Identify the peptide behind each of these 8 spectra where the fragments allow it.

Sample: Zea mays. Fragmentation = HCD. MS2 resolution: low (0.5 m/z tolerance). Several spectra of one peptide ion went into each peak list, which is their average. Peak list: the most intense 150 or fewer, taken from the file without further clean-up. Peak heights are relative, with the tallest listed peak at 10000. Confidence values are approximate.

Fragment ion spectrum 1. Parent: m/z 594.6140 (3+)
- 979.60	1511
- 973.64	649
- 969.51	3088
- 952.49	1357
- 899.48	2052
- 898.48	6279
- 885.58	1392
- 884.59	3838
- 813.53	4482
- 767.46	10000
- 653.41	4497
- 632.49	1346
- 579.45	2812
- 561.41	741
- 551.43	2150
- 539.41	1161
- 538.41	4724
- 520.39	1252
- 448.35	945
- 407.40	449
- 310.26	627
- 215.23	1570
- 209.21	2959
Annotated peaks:
y4	538.41
y5	653.41
y6	767.46
y7	898.48
y8	969.51
b6	579.45
b8	813.53
b8++	407.40
b9	884.59
y4-H2O	520.39
y8-NH3	952.49
b5-H2O	448.35
b6-H2O	561.41
b7-H2O	632.49
a6	551.43
y4 13C	539.41
b9 13C	885.58
y7 13C	899.48
Peptide: VAHSALAYAMNDEFSR
Assignment confidence: 0.90
Intensity explained: 88% | Order not fixed by the main ion series: V1-L6, A7-Y8, E13-R16

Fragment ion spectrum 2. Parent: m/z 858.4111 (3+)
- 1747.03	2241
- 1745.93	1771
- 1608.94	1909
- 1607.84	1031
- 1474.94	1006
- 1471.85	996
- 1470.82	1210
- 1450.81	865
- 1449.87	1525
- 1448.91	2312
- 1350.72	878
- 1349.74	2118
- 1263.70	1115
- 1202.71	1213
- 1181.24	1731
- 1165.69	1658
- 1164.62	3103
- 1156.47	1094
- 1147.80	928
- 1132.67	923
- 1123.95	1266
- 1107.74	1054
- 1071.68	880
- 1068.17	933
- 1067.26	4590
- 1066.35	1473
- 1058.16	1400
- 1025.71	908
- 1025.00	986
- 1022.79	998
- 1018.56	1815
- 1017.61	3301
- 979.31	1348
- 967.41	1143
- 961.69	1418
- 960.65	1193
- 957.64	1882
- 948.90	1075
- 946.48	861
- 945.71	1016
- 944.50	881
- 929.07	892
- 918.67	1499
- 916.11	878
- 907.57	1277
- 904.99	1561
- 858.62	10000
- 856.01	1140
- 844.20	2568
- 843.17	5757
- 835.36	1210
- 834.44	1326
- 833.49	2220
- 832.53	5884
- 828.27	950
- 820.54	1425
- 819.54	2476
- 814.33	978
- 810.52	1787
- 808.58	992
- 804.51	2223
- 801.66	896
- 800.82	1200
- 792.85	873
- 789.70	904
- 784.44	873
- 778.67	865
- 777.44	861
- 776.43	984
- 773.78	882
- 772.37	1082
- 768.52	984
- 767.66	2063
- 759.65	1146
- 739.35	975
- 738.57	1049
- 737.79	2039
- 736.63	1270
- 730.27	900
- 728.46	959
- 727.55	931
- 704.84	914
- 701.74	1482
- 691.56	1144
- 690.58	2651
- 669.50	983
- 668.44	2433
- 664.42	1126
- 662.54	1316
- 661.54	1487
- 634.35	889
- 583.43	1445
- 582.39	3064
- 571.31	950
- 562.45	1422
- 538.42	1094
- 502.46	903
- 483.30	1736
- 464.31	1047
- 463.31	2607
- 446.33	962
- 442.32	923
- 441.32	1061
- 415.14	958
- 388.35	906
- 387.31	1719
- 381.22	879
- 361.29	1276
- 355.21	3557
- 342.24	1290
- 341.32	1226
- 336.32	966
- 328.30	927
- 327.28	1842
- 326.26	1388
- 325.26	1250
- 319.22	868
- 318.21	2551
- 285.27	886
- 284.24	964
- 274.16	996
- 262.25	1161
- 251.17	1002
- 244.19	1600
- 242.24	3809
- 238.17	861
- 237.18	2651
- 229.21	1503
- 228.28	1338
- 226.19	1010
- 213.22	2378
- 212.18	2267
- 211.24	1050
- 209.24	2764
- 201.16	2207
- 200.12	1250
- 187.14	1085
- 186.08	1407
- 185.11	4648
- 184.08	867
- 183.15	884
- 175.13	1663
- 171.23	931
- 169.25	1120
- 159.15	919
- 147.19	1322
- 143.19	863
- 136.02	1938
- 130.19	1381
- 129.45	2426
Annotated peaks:
y1	147.19
y2	262.25
y4	463.31
y5	562.45
y6	661.54
y7	776.43
y8	907.57
y13	1470.82
y14	1607.84
y14++	804.51
y19++	1067.26
y20++	1123.95
y21++	1181.24
b2	213.22
b3	327.28
b4	441.32
b5	538.42
b21++	1156.47
a2	185.11
y4 13C	464.31
y13 13C	1471.85
Peptide: VLNNPN[+0.9840]ITVHFN[+0.9840]TEAMDVVSNDK
Assignment confidence: 0.65
Alternative assignments: VLNNPNITVHFN[+0.9840]TEAMDVVSN[+0.9840]DK, 0.20; VLNNPN[+0.9840]ITVHFNTEAMDVVSN[+0.9840]DK, 0.05
The site of the modification is ambiguous.

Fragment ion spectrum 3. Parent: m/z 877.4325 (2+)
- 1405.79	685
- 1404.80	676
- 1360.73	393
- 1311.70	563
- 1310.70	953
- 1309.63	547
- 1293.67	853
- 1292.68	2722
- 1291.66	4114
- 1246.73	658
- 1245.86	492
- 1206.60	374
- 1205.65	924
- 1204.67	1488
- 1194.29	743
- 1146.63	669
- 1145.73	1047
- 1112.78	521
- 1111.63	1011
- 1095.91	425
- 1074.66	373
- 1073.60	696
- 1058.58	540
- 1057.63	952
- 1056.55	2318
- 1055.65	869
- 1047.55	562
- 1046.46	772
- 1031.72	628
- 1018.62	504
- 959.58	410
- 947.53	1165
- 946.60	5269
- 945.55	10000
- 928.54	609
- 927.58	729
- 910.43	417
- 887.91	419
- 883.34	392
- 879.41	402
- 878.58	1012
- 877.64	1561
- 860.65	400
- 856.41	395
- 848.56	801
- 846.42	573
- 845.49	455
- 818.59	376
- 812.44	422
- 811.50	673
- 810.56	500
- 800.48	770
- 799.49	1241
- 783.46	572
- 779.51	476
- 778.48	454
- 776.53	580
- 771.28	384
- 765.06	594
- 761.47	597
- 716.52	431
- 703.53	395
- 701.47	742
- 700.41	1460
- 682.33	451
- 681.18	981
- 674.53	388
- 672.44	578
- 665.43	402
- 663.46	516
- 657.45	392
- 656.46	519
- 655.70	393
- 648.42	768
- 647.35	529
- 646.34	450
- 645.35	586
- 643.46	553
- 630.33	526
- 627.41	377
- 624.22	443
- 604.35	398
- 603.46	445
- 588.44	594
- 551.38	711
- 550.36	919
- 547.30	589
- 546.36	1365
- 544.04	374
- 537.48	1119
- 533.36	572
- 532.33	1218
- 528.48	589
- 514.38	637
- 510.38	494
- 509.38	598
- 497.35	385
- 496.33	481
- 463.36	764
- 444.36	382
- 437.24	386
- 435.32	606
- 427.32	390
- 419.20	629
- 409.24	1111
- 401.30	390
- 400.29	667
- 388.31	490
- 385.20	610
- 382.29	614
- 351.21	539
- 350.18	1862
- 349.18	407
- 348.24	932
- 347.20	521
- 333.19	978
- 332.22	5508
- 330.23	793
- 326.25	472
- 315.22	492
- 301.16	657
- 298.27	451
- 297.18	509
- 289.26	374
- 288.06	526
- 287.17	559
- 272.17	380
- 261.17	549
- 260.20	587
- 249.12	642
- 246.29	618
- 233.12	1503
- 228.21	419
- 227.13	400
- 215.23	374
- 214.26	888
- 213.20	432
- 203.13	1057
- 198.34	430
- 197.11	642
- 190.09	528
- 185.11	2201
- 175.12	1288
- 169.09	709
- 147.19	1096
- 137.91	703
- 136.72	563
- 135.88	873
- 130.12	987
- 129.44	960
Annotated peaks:
y1	147.19
y2	246.29
y3	409.24
y4	546.36
y5	674.53
y6	761.47
y7	848.56
y8	945.55
y9	1073.60
y9++	537.48
y10	1204.67
y11	1291.66
y12	1404.80
b2	203.13
b3	350.18
b4	463.36
b5	550.36
y1-NH3	130.12
y2-H2O	228.21
y8-H2O	927.58
y9-H2O	1055.65
y9-NH3	1056.55
b2-H2O	185.11
b3-H2O	332.22
b5-H2O	532.33
b6-H2O	663.46
a2	175.12
a4	435.32
b3 13C	351.21
b5-H2O 13C	533.36
y4 13C	547.30
y8 13C	946.60
y9-NH3 13C	1057.63
y9 13C	1074.66
y10 13C	1205.65
y11 13C	1292.68
y12 13C	1405.79
Peptide: TTFISMQPSSQHYVK
Assignment confidence: 0.99
Intensity explained: 46% | Order not fixed by the main ion series: none

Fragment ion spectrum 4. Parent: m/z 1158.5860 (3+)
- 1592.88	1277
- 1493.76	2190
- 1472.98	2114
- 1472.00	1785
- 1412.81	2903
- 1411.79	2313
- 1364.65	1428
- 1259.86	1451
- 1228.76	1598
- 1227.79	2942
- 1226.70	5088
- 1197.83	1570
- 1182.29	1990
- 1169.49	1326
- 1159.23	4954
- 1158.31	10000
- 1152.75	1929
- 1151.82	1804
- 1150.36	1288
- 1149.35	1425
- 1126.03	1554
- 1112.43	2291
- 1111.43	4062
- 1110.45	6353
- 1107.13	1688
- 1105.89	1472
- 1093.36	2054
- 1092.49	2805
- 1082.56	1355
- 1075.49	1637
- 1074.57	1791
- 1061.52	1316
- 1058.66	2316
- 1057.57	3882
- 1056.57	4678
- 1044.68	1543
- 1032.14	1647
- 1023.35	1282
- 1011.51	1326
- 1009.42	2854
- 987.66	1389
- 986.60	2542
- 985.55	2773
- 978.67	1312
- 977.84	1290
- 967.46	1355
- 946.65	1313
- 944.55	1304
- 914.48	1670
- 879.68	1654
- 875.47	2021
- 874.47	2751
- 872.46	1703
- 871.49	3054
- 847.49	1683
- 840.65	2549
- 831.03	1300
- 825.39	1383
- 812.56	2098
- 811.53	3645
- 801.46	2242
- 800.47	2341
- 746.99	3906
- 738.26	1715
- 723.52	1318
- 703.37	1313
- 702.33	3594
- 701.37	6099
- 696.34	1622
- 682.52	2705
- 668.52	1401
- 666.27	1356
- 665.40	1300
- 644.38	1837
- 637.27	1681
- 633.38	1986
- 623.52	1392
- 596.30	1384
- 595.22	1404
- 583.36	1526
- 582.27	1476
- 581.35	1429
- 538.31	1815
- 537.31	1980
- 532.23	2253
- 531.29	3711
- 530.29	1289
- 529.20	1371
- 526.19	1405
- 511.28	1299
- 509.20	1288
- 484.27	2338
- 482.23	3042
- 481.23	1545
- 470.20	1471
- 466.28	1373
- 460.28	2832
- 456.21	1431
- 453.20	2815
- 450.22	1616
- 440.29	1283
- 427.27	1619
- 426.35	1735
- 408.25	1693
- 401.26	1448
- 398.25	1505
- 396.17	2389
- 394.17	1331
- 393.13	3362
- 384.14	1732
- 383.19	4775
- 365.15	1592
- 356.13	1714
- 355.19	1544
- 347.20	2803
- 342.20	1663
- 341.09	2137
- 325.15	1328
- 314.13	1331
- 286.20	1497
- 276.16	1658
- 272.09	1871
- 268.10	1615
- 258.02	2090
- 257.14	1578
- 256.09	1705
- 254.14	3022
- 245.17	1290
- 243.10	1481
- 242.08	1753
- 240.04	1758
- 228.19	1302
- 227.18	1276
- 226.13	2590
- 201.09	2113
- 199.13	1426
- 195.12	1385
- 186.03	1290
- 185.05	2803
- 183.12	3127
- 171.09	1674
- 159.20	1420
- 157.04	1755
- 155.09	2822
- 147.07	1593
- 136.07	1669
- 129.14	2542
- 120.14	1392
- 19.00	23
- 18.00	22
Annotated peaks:
y1	147.07
y2	276.16
y3	347.20
y4	460.28
y5	531.29
y6	644.38
y7	701.37
y8	800.47
y9	871.49
y11	1057.57
y15	1412.81
y18++	840.65
y25++	1182.29
b2	199.13
b3	256.09
b4	393.13
b12++	633.38
b13	1364.65
b14	1493.76
b16++	847.49
a2	171.09
a3	228.19
a4	365.15
F immonium	120.14
y7 13C	702.33
y9 13C	872.46
y11 13C	1058.66
Peptide: TPGHPEN[+0.9840]FETPGVEVTTGPLGQGIAN[+0.9840]AVGLALAEK
Assignment confidence: 0.45
Alternative assignments: TPGHPEN[+0.9840]FETPGVEVTTGPLGQ[+0.9840]GIANAVGLALAEK, 0.35; TPGHPENFETPGVEVTTGPLGQ[+0.9840]GIAN[+0.9840]AVGLALAEK, 0.20
The site of the modification is ambiguous.
Source protein: Transketolase, chloroplastic (Q7SIC9) | Taxon: Zea mays

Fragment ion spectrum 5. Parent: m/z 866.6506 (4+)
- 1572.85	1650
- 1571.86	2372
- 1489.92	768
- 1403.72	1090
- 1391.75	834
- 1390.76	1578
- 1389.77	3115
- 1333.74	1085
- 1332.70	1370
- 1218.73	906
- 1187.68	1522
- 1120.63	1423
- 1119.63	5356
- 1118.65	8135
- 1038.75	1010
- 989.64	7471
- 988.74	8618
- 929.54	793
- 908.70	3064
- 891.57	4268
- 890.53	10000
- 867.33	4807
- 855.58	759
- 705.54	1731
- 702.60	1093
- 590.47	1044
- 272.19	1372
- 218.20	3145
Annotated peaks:
y2	218.20
y11	1187.68
y13	1403.72
y13++	702.60
y15	1571.86
y17++	908.70
y18++	988.74
b8	890.53
b10	1118.65
b12	1332.70
b13	1389.77
y8-H2O	855.58
y20-H2O+++	705.54
b8 13C	891.57
b10 13C	1119.63
b12 13C	1333.74
b13 13C	1390.76
Peptide: RYGIVN[+0.9840]GEVEVDGVC[+57.0215]DEPASENTVEGKEPDAK
Assignment confidence: 0.90
Intensity explained: 73% | Order not fixed by the main ion series: R1-E8, V9-E10, V11-D12, D16-E17, P18-A19, S20-E21, N22-D30, A31-K32

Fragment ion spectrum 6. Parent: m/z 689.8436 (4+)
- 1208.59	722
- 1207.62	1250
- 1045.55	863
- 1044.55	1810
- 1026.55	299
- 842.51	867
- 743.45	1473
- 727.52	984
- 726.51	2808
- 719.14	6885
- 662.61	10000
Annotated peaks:
y6	743.45
y7	842.51
y9	1044.55
y10	1207.62
b6	726.51
b11++	662.61
b12++	719.14
y9-H2O	1026.55
b6 13C	727.52
y9 13C	1045.55
y10 13C	1208.59
Peptide: RLTAFHPEIEELIYSDVENSEHK
Assignment confidence: 0.90
Intensity explained: 100% | Source protein: Sucrose synthase 1 (SH-1, P04712) | Taxon: Zea mays | Order not fixed by the main ion series: R1-H6, P7-E11, S15-D16, E18-K23

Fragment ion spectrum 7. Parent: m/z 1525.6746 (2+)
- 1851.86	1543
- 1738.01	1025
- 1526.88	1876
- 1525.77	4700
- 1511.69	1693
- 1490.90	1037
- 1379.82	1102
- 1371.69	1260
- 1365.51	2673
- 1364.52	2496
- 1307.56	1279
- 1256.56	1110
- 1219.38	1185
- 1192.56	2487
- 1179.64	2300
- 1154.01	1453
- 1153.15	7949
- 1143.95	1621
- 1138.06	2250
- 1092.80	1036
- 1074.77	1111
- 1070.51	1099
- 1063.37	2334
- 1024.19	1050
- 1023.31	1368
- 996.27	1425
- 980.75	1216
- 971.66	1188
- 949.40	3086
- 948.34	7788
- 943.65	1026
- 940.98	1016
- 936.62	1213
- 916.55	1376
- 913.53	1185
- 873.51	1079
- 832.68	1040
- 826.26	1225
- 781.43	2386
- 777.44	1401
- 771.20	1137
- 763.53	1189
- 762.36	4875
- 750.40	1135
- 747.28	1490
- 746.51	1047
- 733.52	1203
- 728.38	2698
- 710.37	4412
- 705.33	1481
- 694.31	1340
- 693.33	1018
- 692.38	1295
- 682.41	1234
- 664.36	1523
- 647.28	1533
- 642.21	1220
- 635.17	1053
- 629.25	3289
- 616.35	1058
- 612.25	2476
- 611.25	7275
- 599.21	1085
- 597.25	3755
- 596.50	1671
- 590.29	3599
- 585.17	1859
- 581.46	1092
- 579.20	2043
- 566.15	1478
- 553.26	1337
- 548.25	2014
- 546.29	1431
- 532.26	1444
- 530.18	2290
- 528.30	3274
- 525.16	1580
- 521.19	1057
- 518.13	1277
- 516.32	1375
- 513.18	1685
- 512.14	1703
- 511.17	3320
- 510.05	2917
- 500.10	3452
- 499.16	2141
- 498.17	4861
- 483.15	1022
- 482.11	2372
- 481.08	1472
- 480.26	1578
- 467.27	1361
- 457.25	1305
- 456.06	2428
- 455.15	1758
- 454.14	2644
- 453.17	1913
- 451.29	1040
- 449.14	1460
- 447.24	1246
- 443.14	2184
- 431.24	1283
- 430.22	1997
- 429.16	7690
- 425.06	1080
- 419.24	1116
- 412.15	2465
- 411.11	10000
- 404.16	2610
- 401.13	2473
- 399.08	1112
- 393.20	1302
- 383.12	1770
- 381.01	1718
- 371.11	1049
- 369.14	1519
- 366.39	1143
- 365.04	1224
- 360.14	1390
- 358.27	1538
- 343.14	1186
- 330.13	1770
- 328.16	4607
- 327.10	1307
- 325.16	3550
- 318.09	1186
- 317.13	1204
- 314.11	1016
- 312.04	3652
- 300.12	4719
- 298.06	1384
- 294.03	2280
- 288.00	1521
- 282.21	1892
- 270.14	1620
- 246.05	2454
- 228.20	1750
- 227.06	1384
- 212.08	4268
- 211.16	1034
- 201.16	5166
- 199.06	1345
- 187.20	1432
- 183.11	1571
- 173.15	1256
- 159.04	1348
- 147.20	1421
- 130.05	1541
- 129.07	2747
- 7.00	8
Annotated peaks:
y1	147.20
y2	246.05
y3	317.13
y4	404.16
y6	590.29
y7	705.33
y8	762.36
y10	948.34
y11	1063.37
y12	1192.56
y13	1307.56
y14	1364.52
y19	1851.86
y23++	1153.15
b3	328.16
b4	429.16
b5	528.30
b10	1070.51
b12	1256.56
y1-H2O	129.07
b2-H2O	211.16
b4-H2O	411.11
b6-H2O	597.25
b7-H2O	728.38
a2	201.16
a3	300.12
a4	401.13
y15 or a15	1511.69
b4-H2O 13C	412.15
b4 13C	430.22
y8 13C	763.53
y10 13C	949.40
y14 13C	1365.51
Peptide: VEVTVSMPNLEGGPEFGDEDGEGDGESAVK
Assignment confidence: 0.99
Intensity explained: 35% | Order not fixed by the main ion series: V1-V3, S6-M7, P8-L10, G13-F16, G21-E22, G25-E26

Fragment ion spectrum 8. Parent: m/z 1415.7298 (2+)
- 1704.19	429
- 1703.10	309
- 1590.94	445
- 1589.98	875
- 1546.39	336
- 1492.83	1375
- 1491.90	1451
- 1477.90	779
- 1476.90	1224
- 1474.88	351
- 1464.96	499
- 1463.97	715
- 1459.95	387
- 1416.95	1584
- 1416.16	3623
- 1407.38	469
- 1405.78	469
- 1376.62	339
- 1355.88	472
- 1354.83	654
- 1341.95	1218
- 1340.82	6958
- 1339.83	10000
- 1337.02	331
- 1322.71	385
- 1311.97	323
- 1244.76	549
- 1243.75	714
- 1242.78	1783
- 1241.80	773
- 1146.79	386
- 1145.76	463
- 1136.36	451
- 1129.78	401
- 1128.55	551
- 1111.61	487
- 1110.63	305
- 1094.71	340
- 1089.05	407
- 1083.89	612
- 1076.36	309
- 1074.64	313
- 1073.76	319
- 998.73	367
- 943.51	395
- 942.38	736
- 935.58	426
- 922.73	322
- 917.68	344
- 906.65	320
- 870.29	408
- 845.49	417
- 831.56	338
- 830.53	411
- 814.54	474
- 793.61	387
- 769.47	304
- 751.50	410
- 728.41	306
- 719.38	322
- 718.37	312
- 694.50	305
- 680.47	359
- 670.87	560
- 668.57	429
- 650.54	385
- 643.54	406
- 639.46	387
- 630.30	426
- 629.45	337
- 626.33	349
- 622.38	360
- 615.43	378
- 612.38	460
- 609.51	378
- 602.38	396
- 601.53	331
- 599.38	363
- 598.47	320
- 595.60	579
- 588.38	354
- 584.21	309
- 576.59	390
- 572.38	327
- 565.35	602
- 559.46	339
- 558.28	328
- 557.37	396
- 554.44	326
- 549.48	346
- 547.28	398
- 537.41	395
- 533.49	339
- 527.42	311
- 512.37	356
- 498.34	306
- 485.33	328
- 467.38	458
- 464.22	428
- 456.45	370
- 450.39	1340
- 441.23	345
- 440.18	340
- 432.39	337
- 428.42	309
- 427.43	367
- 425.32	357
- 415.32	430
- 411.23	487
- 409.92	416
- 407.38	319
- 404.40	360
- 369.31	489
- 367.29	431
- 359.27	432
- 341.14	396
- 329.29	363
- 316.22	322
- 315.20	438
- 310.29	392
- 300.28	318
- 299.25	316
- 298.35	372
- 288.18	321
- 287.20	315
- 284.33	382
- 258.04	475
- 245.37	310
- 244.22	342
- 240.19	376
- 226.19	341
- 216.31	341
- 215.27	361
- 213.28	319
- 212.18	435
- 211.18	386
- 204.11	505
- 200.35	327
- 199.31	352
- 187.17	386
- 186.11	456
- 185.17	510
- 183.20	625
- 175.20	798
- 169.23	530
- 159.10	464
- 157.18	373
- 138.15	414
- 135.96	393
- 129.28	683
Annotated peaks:
y1	175.20
y3	450.39
y4	565.35
y5	694.50
y6	751.50
y8	935.58
y10	1145.76
y11	1242.78
y12	1339.83
y13	1476.90
y14	1589.98
y15	1703.10
b5	485.33
b6	572.38
b8	814.54
b11	1241.80
b12	1354.83
b13	1491.90
y3-H2O	432.39
b5-H2O	467.38
b6-H2O	554.44
b10-H2O	1110.63
b10-NH3	1111.61
b13-NH3	1474.88
a2	129.28
y10 13C	1146.79
y11 13C	1243.75
y12 13C	1340.82
b12 13C	1355.88
y13 13C	1477.90
b13 13C	1492.83
y14 13C	1590.94
Peptide: VGQEASLEQWLLHPPPLLAGEDQFR
Assignment confidence: 0.99
Intensity explained: 41% | Order not fixed by the main ion series: V1-A5, L7-E8, Q9-W10, P16-L17, L18-A19, Q23-F24